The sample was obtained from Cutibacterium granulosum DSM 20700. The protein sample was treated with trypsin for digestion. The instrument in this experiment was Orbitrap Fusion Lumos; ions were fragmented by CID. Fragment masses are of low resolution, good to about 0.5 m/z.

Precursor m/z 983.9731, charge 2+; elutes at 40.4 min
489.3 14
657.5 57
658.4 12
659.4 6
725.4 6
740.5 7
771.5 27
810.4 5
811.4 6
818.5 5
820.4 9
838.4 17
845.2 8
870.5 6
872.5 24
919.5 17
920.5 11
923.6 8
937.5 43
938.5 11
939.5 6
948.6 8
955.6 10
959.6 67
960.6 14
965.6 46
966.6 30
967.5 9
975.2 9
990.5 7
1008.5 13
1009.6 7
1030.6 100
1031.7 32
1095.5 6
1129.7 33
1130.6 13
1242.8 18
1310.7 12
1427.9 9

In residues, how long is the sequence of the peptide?
19 residues in total.

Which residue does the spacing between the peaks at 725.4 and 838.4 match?
Observed 113.0, residue mass 113.1, matched to leucine or isoleucine (L/I).

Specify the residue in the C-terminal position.
Arginine (R).

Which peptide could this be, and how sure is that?
YDTC(+57.02)GQLVASTNPAGGVTR (99%)

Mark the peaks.
mz,ion
489.3,y5
657.5,y7
771.5,y8
872.5,y9
959.6,y10
1030.6,y11
1129.7,y12
1242.8,y13
1427.9,y15
845.2,y17^2
725.4,b6
838.4,b7
937.5,b8
1008.5,b9
1095.5,b10
1310.7,b12
820.4,b7-18
919.5,b8-18
990.5,b9-18
810.4,a7
975.2,prec-18^2
658.4,y7 M+1
938.5,b8 M+1
960.6,y10 M+1
1009.6,b9 M+1
1031.7,y11 M+1
1130.6,y12 M+1

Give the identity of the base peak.
Assignment for m/z 1030.6: y11, i.e. the last 11 residues (ASTNPAGGVTR), charge 1+.

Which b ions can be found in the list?
b6, b7, b8, b9, b10 and b12.

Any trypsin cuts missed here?
Missed cleavages: none.

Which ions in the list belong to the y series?
y5, y7, y8, y9, y10, y11, y12, y13, y15 and y17.